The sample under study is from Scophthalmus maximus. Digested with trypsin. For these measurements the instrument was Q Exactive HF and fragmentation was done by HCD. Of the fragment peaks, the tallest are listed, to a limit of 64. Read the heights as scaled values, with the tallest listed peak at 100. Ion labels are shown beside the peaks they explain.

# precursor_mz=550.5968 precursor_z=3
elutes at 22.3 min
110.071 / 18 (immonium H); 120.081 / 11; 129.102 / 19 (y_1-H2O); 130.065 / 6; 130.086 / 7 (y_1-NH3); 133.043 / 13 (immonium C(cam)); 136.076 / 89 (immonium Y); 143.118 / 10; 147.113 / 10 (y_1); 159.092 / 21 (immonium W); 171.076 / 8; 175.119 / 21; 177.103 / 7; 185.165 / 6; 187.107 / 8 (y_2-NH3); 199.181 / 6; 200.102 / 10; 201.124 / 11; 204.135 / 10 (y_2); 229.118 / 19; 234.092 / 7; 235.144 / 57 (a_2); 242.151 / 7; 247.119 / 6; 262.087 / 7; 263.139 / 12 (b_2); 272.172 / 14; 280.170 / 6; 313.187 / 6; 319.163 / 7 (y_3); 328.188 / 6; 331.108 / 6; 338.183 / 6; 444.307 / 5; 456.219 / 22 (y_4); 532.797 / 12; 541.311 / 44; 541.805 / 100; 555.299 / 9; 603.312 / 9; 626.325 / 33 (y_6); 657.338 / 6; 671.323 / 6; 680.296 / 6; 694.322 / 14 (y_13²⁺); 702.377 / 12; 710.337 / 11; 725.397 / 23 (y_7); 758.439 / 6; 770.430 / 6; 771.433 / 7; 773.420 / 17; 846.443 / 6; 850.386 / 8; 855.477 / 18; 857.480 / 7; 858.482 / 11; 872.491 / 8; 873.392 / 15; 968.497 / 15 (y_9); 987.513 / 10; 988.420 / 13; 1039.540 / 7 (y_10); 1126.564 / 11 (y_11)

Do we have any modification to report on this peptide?
Yes, it has carbamidomethylation on C3.

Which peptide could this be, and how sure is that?
YVC[Carbamidomethyl]TSAGWVAVHDGK (confidence 0.99)

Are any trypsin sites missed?
No.

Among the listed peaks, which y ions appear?
y1, y2, y3, y4, y6, y7, y9, y10, y11 and y13.

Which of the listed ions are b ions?
b2.